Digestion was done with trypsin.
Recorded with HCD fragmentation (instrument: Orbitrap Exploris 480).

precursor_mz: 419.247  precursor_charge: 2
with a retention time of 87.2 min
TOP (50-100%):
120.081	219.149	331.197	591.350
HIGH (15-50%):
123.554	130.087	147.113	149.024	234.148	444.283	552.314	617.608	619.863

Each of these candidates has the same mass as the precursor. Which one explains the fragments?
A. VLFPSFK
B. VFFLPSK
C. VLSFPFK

Option: B; peptide: VFFLPSK. Match counts for b and y ions: 1 for A, 5 for B and 1 for C.

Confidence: 0.99
Fragment matches: 331.197 [y3], 120.081 [F immonium], 219.149 [a2], 591.350 [y5], 444.283 [y4], 130.087 [y1-NH3], 234.148 [y2], 147.113 [y1]